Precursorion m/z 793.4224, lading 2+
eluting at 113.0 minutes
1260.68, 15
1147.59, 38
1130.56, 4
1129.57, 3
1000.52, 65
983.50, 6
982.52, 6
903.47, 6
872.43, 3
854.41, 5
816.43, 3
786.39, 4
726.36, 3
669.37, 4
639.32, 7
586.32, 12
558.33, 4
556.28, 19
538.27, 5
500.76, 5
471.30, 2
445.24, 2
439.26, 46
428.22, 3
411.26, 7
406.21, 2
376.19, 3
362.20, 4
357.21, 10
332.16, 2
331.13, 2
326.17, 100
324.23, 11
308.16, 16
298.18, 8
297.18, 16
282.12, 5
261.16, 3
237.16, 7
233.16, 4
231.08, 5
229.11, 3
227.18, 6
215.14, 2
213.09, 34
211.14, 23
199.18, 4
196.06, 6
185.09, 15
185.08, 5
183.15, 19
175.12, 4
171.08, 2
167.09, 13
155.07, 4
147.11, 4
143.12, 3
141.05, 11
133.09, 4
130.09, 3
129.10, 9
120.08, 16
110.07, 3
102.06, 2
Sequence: DPILFPSFIH[Carbamidomethyl]SQK
Confidence: probable, 90%
Modifications: carbamidomethylation on H10
Elemental formula: C75H112N18O20
Share of listed intensity explained: 82%
Backbone bonds with an ion: 10 of 12
Measured neutral mass: 1584.830 Da
Order not fixed by the main ion series: D1-P2, S11-Q12
Identified fragments:
imm H	110.07
imm F	120.08
y1-H2O	129.10
y1-NH3	130.09
y1	147.11
int PI-CO	183.15
a2	185.09
int IL-CO	199.18
int PI	211.14
b2	213.09
int IL	227.18
int LF-CO	233.16
int LF	261.16
int H[Carbamidomethyl]S	282.12
a3	298.18
b3-H2O	308.16
int PIL	324.23
b3	326.17
int FPS	332.16
y3	362.20
a4	411.26
b4	439.26
int LFPS	445.24
int PILF	471.30
y8^2	500.76
y4-H2O	538.27
y4	556.28
a5	558.33
b5	586.32
int PSFIH[Carbamidomethyl]	639.32
y5	669.37
int PSFIH[Carbamidomethyl]S	726.36
y6	816.43
y7	903.47
y8-H2O	982.52
y8-NH3	983.50
y8	1000.52
y9-H2O	1129.57
y9-NH3	1130.56
y9	1147.59
y10	1260.68

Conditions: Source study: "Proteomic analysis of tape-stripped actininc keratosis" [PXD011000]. The material is from Homo sapiens. Recorded for this sample: material: skin stratum corneum (tape strip); clinical group: normal skin. Peptides were generated by digestion with trypsin. Fragmentation was carried out by HCD, with Q Exactive as the instrument.